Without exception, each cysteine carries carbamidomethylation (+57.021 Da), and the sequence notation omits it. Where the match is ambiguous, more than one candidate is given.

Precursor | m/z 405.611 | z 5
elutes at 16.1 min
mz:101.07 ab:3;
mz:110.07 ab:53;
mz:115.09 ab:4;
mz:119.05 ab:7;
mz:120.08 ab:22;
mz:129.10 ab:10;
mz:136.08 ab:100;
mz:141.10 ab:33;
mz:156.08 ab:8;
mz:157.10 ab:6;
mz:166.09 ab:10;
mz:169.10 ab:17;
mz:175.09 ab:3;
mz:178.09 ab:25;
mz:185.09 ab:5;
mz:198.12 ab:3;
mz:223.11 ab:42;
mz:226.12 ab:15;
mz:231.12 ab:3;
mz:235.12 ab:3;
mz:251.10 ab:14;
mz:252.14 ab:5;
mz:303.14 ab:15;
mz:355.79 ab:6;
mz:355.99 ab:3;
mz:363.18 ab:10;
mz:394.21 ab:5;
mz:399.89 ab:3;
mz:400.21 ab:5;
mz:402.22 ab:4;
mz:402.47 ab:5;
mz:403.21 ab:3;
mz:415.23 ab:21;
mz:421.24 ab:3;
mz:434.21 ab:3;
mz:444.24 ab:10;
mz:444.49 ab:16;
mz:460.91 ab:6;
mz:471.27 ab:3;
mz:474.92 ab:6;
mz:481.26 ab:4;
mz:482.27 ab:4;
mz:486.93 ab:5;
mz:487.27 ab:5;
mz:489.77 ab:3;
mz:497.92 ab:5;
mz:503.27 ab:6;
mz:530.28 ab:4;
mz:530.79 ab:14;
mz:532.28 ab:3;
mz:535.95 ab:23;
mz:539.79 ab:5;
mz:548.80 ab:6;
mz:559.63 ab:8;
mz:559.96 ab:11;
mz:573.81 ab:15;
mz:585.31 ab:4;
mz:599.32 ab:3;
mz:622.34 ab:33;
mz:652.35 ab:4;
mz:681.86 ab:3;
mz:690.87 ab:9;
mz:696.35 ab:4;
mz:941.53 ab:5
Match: YSPAPQHPPAHKQGPKHF [99%]
PTMs: none
Monoisotopic mass: 2023.0177 Da
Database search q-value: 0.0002
From protein: IQ motif and SEC7 domain-containing protein 2 (IQSEC2, Q5JU85)
Peak identities:
mz:101.07 ab:3 (imm. Q);
mz:110.07 ab:53 (imm. H);
mz:115.09 ab:4 (unknown);
mz:119.05 ab:7 (unknown);
mz:120.08 ab:22 (imm. F);
mz:129.10 ab:10 (unknown);
mz:136.08 ab:100 (imm. Y);
mz:141.10 ab:33 (int. PA-28);
mz:156.08 ab:8 (unknown);
mz:157.10 ab:6 (int. SP-28);
mz:166.09 ab:10 (y(1));
mz:169.10 ab:17 (int. PA);
mz:175.09 ab:3 (unknown);
mz:178.09 ab:25 (unknown);
mz:185.09 ab:5 (int. SP);
mz:198.12 ab:3 (int. PQ-28);
mz:223.11 ab:42 (a(2));
mz:226.12 ab:15 (int. PQ);
mz:231.12 ab:3 (unknown);
mz:235.12 ab:3 (int. HP);
mz:251.10 ab:14 (b(2));
mz:252.14 ab:5 (unknown);
mz:303.14 ab:15 (y(2));
mz:355.79 ab:6 (unknown);
mz:355.99 ab:3 (unknown);
mz:363.18 ab:10 (int. PQH);
mz:394.21 ab:5 (int. PAPQ);
mz:399.89 ab:3 (unknown);
mz:400.21 ab:5 (unknown);
mz:402.22 ab:4 (unknown);
mz:402.47 ab:5 (unknown);
mz:403.21 ab:3 (int. HPPA);
mz:415.23 ab:21 (y(11)(3+));
mz:421.24 ab:3 (y(7)(2+));
mz:434.21 ab:3 (unknown);
mz:444.24 ab:10 (unknown);
mz:444.49 ab:16 (unknown);
mz:460.91 ab:6 (y(12)(3+));
mz:471.27 ab:3 (unknown);
mz:474.92 ab:6 (unknown);
mz:481.26 ab:4 (unknown);
mz:482.27 ab:4 (unknown);
mz:486.93 ab:5 (unknown);
mz:487.27 ab:5 (unknown);
mz:489.77 ab:3 (y(8)(2+));
mz:497.92 ab:5 (unknown);
mz:503.27 ab:6 (unknown);
mz:530.28 ab:4 (unknown);
mz:530.79 ab:14 (unknown);
mz:532.28 ab:3 (unknown);
mz:535.95 ab:23 (y(14)(3+));
mz:539.79 ab:5 (unknown);
mz:548.80 ab:6 (unknown);
mz:559.63 ab:8 (y(15)(3+));
mz:559.96 ab:11 (y(15)(3+) iso1);
mz:573.81 ab:15 (y(10)(2+));
mz:585.31 ab:4 (y(5));
mz:599.32 ab:3 (unknown);
mz:622.34 ab:33 (y(11)(2+));
mz:652.35 ab:4 (unknown);
mz:681.86 ab:3 (unknown);
mz:690.87 ab:9 (y(12)(2+));
mz:696.35 ab:4 (y(6)-17);
mz:941.53 ab:5 (unknown)

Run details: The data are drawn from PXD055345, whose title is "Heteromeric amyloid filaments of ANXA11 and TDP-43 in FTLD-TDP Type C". Organism of origin: Homo sapiens. Recorded for this sample: material: prefrontal cortex, sarkosyl-insoluble filament extract; clinical group: FTLD-TDP type C; extract: sarkosyl-insoluble, chymotrypsin digest; fraction: 1. The sample was digested using chymotrypsin. Which instrument and fragmentation? Q Exactive Plus and HCD.